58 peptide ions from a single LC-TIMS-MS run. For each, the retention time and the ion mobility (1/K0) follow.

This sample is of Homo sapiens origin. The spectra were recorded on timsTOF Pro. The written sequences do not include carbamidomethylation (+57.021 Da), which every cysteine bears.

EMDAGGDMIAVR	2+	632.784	47.0	0.935
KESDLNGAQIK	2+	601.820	18.9	0.907
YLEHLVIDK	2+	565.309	42.6	0.906
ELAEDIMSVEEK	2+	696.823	59.1	0.990
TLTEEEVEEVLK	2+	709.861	65.1	1.014
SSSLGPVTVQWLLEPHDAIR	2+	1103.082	86.5	1.326
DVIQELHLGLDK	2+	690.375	68.5	1.003
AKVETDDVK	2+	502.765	4.1	0.838
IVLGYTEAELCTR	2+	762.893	58.9	1.038
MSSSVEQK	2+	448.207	12.7	0.824
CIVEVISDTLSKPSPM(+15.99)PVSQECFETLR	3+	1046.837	81.9	1.099
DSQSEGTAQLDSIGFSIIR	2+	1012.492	84.7	1.176
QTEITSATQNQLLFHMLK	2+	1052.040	70.8	1.256
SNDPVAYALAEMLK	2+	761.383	95.3	1.029
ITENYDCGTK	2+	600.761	21.6	0.897
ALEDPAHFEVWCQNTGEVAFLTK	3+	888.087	82.5	1.004
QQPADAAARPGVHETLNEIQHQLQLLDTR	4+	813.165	74.0	1.012
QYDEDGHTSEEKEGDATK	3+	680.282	15.5	0.922
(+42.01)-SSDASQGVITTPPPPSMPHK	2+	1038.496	52.9	1.198
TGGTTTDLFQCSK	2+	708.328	39.7	0.972
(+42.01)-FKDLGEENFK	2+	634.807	51.9	0.946
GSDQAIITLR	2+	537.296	45.2	0.888
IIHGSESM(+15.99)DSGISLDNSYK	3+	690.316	40.2	0.871
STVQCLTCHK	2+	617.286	18.4	0.925
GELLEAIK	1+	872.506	46.3	1.076
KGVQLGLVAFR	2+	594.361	55.7	0.940
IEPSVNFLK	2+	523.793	56.0	0.844
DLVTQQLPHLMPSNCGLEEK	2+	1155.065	71.3	1.269
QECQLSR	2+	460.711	8.3	0.807
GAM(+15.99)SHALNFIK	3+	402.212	34.4	0.778
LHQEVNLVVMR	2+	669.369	44.4	0.970
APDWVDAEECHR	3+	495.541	35.9	0.795
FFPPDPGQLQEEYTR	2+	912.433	67.3	1.135
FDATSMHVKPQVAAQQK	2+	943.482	35.2	1.178
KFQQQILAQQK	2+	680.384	27.3	0.984
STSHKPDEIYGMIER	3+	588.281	40.9	0.824
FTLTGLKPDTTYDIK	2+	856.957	61.8	1.137
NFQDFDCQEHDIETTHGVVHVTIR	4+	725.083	55.1	0.976
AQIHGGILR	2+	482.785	23.7	0.847
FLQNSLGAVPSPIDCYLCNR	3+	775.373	84.7	0.906
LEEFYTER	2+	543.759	39.0	0.875
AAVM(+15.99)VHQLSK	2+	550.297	20.3	0.885
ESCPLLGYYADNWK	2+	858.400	73.1	1.084
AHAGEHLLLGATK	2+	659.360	25.4	0.962
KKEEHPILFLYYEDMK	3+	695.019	59.8	0.905
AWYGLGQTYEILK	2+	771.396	77.4	1.035
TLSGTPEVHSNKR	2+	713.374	13.9	1.004
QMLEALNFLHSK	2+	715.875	67.1	1.052
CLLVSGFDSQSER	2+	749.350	53.9	1.022
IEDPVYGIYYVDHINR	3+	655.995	69.7	0.949
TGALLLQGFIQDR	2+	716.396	78.5	1.002
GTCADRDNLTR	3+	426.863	14.0	0.759
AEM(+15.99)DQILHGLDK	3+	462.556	41.0	0.766
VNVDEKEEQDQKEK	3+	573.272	13.5	0.852
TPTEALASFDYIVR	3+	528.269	77.7	0.853
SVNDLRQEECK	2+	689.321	20.3	0.975
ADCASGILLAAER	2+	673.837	53.9	0.970
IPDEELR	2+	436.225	30.3	0.810